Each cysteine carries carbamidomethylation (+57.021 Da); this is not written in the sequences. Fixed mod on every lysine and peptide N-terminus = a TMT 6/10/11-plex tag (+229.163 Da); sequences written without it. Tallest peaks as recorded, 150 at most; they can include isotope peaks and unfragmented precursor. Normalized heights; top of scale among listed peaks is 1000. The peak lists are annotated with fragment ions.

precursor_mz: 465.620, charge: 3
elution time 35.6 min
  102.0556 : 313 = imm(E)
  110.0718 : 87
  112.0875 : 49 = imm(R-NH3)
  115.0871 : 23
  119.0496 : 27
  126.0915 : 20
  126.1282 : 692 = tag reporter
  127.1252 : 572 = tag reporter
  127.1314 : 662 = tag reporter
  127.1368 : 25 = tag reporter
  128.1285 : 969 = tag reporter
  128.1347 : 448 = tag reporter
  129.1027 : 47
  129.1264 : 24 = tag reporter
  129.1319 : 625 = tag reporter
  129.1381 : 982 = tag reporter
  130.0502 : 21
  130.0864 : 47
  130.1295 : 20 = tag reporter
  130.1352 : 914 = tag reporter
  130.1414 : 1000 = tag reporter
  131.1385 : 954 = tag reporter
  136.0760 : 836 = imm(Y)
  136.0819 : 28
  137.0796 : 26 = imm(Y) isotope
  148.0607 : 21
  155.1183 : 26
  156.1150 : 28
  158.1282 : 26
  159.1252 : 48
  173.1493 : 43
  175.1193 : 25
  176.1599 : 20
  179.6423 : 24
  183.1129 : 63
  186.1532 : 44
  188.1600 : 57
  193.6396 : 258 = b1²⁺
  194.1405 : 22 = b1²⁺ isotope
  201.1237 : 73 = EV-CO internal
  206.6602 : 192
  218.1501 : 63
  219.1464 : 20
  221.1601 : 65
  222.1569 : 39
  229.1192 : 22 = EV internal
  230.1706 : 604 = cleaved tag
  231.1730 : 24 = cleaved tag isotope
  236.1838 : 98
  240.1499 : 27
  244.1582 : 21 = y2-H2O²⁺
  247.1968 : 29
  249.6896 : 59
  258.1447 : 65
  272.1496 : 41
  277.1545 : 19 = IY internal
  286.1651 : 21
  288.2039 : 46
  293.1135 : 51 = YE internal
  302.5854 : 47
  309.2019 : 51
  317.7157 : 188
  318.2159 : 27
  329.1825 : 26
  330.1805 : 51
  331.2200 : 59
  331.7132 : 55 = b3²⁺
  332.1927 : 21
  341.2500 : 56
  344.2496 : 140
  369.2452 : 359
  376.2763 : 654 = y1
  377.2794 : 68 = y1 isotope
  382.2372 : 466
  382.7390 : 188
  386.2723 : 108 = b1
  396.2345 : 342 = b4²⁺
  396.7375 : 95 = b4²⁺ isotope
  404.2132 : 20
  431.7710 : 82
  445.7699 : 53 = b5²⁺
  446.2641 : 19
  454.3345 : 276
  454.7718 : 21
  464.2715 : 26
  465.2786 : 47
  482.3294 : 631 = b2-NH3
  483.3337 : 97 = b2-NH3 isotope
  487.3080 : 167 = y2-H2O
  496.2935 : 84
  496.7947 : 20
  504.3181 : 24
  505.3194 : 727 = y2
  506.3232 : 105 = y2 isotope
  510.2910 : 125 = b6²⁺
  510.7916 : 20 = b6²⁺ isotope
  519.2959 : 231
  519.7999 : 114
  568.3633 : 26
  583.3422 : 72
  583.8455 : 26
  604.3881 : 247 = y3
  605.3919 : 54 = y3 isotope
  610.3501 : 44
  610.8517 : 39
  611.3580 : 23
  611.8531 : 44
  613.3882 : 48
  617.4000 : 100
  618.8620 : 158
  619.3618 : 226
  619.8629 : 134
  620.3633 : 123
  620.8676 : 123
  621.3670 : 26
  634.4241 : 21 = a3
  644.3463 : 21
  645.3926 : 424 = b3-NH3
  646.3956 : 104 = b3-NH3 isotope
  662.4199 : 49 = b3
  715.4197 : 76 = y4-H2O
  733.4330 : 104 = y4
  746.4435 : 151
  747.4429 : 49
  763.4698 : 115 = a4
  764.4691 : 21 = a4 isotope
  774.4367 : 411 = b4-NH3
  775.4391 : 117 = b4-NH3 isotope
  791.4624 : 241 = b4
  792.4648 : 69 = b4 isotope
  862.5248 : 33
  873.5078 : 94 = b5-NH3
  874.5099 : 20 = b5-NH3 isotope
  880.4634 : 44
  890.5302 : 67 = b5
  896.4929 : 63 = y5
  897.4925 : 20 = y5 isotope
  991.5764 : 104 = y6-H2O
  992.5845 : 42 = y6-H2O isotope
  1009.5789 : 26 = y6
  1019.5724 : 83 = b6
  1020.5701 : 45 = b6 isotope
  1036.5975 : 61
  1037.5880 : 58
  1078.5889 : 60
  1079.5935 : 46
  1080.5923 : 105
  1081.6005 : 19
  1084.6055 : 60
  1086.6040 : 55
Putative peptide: RIYEVEK
Match probability: 99%
Lower-ranked matches: none
Modifications: only the fixed ones | Elemental formula: C58[13C]8H109N13[15N]2O17 | Calculated mass: 1393.8335 Da | Residues the ladder does not order: none

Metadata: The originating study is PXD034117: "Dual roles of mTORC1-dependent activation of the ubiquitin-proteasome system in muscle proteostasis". The sample material stems from Mus musculus. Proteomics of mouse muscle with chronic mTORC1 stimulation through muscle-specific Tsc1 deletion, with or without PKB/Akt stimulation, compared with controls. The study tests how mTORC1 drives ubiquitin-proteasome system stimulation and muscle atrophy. Experimental condition: material: skeletal muscle. Cleaved with trypsin. Instrument | Q Exactive HF.